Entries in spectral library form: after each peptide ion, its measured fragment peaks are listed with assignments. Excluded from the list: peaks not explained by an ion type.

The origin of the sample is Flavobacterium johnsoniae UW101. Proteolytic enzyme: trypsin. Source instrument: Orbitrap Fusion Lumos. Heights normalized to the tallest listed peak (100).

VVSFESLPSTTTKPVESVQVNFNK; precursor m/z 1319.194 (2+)
171.149 11 a2
187.108 11 internal-VS
189.087 9 internal-ST
199.144 19 b2
235.108 31 internal-SF
261.156 25 y2
268.165 18 b3-H2O
277.119 19 internal-FE
286.175 23 b3
364.151 32 internal-SFE
408.224 21 y3
451.185 15 internal-SFES
463.221 23 internal-VSFE
522.267 33 y4
562.285 16 b5
616.331 38 internal-PSTTTK
621.336 23 y5
631.304 14 b6-H2O
649.322 18 b6
732.370 15 y6-NH3
749.395 24 y6
935.495 17 y8
938.500 35 y17²⁺
1260.660 86 y11
1388.765 18 y12
1875.983 100 y17
Probability correct: 0.99

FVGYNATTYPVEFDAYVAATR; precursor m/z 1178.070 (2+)
175.118 4 y1
219.149 8 a2
247.144 7 b2
278.113 3 internal-YN
304.166 7 b3
335.135 7 internal-GYN
418.240 6 y4
564.245 6 b5-NH3
588.268 5 internal-PVEFD
751.409 30 y7
866.437 6 y8
1013.505 12 y9
1142.543 7 y10
1320.660 4 y12-H2O
1338.667 100 y12
1501.730 23 y13
1602.777 18 y14
1703.824 13 y15
1704.833 15 y15 iso1
1888.905 5 y17
Probability correct: 0.99